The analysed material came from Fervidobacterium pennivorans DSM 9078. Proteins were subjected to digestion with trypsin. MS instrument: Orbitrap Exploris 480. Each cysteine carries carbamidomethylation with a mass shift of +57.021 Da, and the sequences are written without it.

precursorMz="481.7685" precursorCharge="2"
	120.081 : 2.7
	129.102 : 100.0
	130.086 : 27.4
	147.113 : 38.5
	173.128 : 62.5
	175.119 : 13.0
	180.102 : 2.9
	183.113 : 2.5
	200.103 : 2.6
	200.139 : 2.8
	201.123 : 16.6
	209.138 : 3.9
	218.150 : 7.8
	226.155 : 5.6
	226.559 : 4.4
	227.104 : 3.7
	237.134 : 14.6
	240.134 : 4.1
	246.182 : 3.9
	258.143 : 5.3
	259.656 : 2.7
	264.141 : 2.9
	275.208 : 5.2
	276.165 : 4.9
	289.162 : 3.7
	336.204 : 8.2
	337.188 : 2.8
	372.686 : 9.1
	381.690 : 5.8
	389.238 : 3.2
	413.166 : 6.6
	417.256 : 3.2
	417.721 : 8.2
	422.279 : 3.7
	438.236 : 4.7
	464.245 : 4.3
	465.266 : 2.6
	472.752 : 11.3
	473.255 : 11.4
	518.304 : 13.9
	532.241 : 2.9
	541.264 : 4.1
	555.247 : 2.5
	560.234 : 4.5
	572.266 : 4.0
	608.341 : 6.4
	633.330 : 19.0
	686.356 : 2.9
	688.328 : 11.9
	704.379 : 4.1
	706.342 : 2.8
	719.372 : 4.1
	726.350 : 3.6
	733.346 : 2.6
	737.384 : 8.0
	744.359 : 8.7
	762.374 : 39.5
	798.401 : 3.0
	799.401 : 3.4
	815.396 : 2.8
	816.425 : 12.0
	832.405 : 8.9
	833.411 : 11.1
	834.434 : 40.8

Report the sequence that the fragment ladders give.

The precursor appears at m/z 481.7685 with charge 2+; its neutral mass is 961.522 Da.

Reading the y ions from the C-terminus, with water plus a proton (19.018) as the start:
y1 147.113: +128.095 = K
y2 275.208: +128.095 = K
y3 422.279: +147.071 = F
y? 608.341: +186.062 = a mass that would fit W, or A + D, or E + G
y? 737.384: +129.043 = E
y? 834.434: +97.050 = P
Interval from the last y ion to the full peptide (MH+): 128.10 = K

b-ion series, N-terminus onward, starting at 1.007 (a proton):
b2 226.155: +225.148 = a mass that would fit K + P
b? 541.264: +315.109 = a mass that would fit E + W
b? 688.328: +147.064 = F
b? 816.425: +128.097 = K
From the final b ion to the full peptide (MH+, water subtracted): 128.09 = K

Reading, N- to C-terminus: KPE(186.062 Da)FKK (unresolved stretches are given as masses).

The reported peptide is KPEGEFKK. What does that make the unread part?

GE weighs 186.064, for the gap of 186.062.
The whole peptide comes to 961.523 Da, against 961.522 measured.

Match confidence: 99%
Ion assignments: [(147.113, "y1"), (275.208, "y2"), (422.279, "y3"), (276.165, "y4(2+)"), (608.341, "y5"), (737.384, "y6"), (834.434, "y7"), (417.721, "y7(2+)"), (226.155, "b2"), (541.264, "b5"), (688.328, "b6"), (816.425, "b7"), (129.102, "y1-H2O"), (130.086, "y1-NH3"), (719.372, "y6-H2O"), (337.188, "b3-H2O"), (799.401, "b7-NH3"), (473.255, "precursor-NH3(2+)"), (413.166, "PEGE internal"), (560.234, "PEGEF internal"), (120.081, "imm F")]
Likely interfering peptide: SLEDTKNR (2+), giving y1 175.119, b2 201.123, y2 289.162, y3 417.256, y4 518.304, y5 633.330, y6 762.374